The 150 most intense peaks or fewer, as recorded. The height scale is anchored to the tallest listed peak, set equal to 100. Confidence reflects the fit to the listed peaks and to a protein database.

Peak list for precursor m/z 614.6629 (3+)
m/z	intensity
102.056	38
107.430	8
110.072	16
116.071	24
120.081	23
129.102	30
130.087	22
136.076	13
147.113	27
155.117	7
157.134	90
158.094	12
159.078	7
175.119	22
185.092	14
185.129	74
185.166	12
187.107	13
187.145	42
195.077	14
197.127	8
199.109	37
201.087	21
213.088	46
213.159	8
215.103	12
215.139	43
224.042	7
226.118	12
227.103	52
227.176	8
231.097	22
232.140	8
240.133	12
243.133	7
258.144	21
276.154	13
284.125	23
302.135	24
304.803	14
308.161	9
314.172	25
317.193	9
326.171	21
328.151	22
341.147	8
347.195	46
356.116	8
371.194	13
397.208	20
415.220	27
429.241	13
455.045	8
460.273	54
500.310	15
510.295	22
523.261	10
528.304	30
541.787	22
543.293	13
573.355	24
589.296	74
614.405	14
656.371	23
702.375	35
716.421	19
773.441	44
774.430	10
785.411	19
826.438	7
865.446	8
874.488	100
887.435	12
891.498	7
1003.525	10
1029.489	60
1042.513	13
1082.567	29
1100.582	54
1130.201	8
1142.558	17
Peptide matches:
1) LAETLVDPETGE(me)ILAEK | 0.90
PTMs: methylation on E12 | Molecular formula: C81H136N18O30 | Intensity explained: 68% | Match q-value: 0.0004 | Source protein: DNA-directed RNA polymerase subunit beta (rpoB, P37870) | Protein positions: 290-306 | Protein's organism: Bacillus subtilis | Observed mass: 1840.967 Da | Order taken from the database: L1-A2, V6-D7
Annotated peaks: y8 (874.488), a2 (157.134), b2 (185.129), y10 (1100.582), y4 (460.273), internal PE (227.103), internal DP (213.088), y3 (347.195), y7 (773.441), internal TL (215.139), internal TL-CO (187.145), E immonium (102.056), internal PE-CO (199.109), b5 (528.304), y1-H2O (129.102), y10-H2O (1082.567), y1 (147.113), b4 (415.220), b3 (314.172), y5 (573.355), internal AET (302.135), internal AET-H2O (284.125), b5-H2O (510.295), y1-NH3 (130.087), internal PET (328.151), y10-H2O^2+ (541.787), internal ET (231.097), internal AE (201.087), y2-H2O (258.144), b4-H2O (397.208), y6 (716.421), a5 (500.310), internal DP-CO (185.092), internal VD-CO (187.107), y2 (276.154), y8-NH3^2+ (429.241), internal LV-CO (185.166), internal VD (215.103), y9 (1003.525), internal IL (227.176), internal TL-H2O (197.127), internal LV (213.159), internal TG (159.078)

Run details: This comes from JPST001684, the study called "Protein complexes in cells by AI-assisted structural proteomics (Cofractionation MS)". Sampled organism(s): Bacillus subtilis subsp. subtilis str. 168. Experimental condition: strain: 168. For digestion, trypsin was used. Tandem mass spectra were obtained on Q Exactive.